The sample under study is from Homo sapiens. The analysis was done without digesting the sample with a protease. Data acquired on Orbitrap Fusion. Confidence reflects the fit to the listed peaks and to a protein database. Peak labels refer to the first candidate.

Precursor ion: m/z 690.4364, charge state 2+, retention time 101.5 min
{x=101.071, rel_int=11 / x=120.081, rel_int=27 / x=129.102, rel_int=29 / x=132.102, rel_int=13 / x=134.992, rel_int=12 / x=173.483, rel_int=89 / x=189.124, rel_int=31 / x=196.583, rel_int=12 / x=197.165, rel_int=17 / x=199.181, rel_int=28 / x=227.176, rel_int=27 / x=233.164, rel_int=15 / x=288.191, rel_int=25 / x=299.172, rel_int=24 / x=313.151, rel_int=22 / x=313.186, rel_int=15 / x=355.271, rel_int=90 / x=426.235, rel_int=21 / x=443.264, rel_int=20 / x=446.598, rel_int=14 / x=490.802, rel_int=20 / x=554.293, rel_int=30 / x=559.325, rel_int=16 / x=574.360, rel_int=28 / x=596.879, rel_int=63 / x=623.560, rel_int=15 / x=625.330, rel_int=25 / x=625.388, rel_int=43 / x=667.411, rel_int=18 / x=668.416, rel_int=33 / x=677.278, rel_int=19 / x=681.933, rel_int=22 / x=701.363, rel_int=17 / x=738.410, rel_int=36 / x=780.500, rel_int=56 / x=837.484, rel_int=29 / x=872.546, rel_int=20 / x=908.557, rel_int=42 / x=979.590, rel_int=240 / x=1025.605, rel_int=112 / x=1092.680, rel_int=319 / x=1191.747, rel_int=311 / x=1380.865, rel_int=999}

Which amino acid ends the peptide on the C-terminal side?
L/I, that is, leucine or isoleucine.

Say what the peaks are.
132.10: y(1)+ +L, 189.12: y(2)+ +G, 288.19: y(3)+ +V, 1025.61: y(11)+, 355.27: b(3)+ +KLL, 667.41: b(7)+, 780.50: b(8)+ +I, 908.56: b(9)+ +Q, 979.59: b(10)+ +A, 1092.68: b(11)+ +L, 1191.75: b(12)+ +V, 199.18: internal LL-CO, 227.18: internal LL, 313.15: internal PGSA, 313.19: internal AIQ, 426.24: internal PGSAI, 554.29: internal PGSAIQ, 101.07: immonium Q

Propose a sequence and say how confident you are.
KLLPGSAIQALVGL
Assignment confidence: very strong

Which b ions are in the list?
b3, b7, b8, b9, b10, b11 and b12.